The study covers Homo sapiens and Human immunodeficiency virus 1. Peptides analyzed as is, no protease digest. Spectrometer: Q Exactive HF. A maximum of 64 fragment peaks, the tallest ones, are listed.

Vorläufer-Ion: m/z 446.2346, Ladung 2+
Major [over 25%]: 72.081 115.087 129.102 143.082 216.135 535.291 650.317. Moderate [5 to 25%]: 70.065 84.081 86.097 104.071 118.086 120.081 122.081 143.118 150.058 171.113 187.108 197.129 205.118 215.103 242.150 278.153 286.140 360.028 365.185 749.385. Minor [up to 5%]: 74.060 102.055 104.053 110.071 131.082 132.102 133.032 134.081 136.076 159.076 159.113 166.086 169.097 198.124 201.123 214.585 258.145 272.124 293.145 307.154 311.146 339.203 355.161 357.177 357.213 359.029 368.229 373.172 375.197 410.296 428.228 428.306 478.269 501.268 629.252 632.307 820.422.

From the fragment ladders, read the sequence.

The precursor appears at m/z 446.2346 with charge 2+; its neutral mass is 890.455 Da.

The y series goes from the C-terminus, and its starting value is water plus a proton (19.018):
y1 150.058: +131.040 = M
y2 278.153: +128.095 = K
y3 365.185: +87.032 = S
y4 478.269: +113.084 = L/I
y5 535.291: +57.022 = G
y6 650.317: +115.026 = D
y7 749.385: +99.068 = V
y8 820.422: +71.037 = A
Gap from the last y ion to MH+: 71.04 = A

b ions read from the N-terminal end; the starting point is a proton (1.007):
b2 143.082: +142.075 = a mass that would fit A + A
b3 242.150: +99.068 = V
b4 357.177: +115.027 = D

Matched peptide: AAVDGLSKM. Calculated mass: 890.453 Da. The ladders do not distinguish L from I.

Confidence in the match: high, 99%
Peak identities:
72.081: Imm-V
84.081: Imm-K-NH3
86.097: Imm-L/I
104.053: Imm-M
115.087: a2
143.082: b2
143.118: AV-CO internal
150.058: y1
171.113: AV internal
187.108: VD-CO internal
198.124: SK-H2O internal
201.123: LS internal
215.103: VD internal
216.135: SK internal
242.150: b3
258.145: GLS internal
272.124: VDG internal
278.153: y2
286.140: AVD internal
357.177: b4
365.185: y3
373.172: DGLS internal
375.197: y7^2
478.269: y4
535.291: y5
632.307: y6-H2O
650.317: y6
749.385: y7
820.422: y8